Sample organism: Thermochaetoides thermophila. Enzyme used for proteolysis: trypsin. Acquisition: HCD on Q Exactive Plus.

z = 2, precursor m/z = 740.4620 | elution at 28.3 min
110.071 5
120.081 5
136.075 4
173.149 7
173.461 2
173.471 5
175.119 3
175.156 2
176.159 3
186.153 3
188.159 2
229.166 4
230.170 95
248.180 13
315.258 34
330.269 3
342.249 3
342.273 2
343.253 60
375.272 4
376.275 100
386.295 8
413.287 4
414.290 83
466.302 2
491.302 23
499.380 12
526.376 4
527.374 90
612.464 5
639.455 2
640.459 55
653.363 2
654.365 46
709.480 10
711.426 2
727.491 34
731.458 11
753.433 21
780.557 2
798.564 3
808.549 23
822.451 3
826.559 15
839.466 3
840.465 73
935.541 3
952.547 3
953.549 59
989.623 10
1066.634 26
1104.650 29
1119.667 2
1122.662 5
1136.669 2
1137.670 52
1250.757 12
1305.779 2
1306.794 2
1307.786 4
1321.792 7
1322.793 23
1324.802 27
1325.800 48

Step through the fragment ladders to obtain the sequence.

Converting the precursor at m/z 740.4620 (2+) to neutral mass gives 1478.909 Da.

Reading the y ions from the C-terminus, with water plus a proton (19.018) as the start:
y1 376.275: +357.257 = K(+229.16)
y2 491.302: +115.027 = D
y3 654.365: +163.063 = Y
y4 753.433: +99.068 = V
y5 840.465: +87.032 = S
y6 953.549: +113.084 = L/I
y7 1066.634: +113.085 = L/I
y8 1137.670: +71.036 = A
The whole peptide (MH+) lies 342.25 above the last y ion, matching L/I with the terminal +229.16

b series read N-terminus first; origin at a proton (1.007):
b1 343.253: +342.246 = L/I with the terminal +229.16
b2 414.290: +71.037 = A
b3 527.374: +113.084 = L/I
b4 640.459: +113.085 = L/I
b5 727.491: +87.032 = S
b6 826.559: +99.068 = V
b7 989.623: +163.064 = Y
b8 1104.650: +115.027 = D
Going from the last b ion to the whole peptide (MH+ minus water): 357.26 = K(+229.16)

Result: (+229.16)-IAIISVYDK(+229.16), 1478.911 Da (calculated). Telling L from I takes more than these masses.

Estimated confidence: 0.99
Assigned peaks: y1 (376.275); cleaved tag (230.170); b3 (527.374); b2 (414.290); y5 (840.465); b1 (343.253); y6 (953.549); b4 (640.459); y8 (1137.670); y3 (654.365); b5 (727.491); a1 (315.258); b8 (1104.650); y7 (1066.634); y2 (491.302); b6-18 (808.549); y4 (753.433); b6 (826.559); a3 (499.380); p-18^2 (731.458); b7 (989.623); b5-18 (709.480); a2 (386.295); a4 (612.464); imm. Y (136.075); y5-18 (822.451); a6 (798.564); y6-18 (935.541); y8-18 (1119.667)